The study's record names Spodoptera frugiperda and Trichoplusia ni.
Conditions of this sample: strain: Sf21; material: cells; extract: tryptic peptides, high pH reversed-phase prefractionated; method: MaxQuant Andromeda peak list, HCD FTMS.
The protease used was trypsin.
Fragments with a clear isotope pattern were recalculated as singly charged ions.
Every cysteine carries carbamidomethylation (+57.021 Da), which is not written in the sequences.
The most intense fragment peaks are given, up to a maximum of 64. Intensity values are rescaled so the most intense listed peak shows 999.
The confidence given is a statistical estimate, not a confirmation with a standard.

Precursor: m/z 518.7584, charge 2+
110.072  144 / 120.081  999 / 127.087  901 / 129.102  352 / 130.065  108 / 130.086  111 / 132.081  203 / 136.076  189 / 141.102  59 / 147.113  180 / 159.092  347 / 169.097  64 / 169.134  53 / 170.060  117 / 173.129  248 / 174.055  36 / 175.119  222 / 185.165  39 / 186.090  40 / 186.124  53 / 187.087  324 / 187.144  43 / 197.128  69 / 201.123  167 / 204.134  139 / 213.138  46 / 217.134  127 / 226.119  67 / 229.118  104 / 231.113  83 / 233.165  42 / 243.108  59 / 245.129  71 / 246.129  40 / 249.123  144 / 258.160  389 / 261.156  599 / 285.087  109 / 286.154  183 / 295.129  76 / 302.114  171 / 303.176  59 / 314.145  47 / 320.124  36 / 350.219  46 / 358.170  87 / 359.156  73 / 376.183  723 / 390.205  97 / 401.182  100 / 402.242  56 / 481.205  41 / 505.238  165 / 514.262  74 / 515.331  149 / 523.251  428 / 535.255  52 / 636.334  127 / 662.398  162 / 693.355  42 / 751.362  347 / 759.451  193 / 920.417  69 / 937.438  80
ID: VWDIFN(deam)GGK
Match confidence: 0.99
Not ruled out: none
Calculated mass: 1035.5025 Da
Bond coverage: 8 of 8
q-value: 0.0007
Measured neutral mass: 1035.502 Da
Fragment annotation: 120.08 = imm F | 129.10 = y1-H2O+ | 130.09 = y1-NH3+ | 147.11 = y1+ | 159.09 = imm W | 186.12 = y2-H2O+ | 201.12 = internal DI-CO | 204.13 = y2+ | 229.12 = internal DI | 258.16 = a2+ | 261.16 = y3+ | 286.15 = b2+ | 302.11 = internal WD | 320.12 = internal FN(deam)G | 358.17 = y4-H2O+ | 359.16 = y4-NH3+ | 376.18 = y4+ | 401.18 = b3+ | 514.26 = b4+ | 523.25 = y5+ | 636.33 = y6+ | 751.36 = y7+ | 920.42 = y8-NH3+ | 937.44 = y8+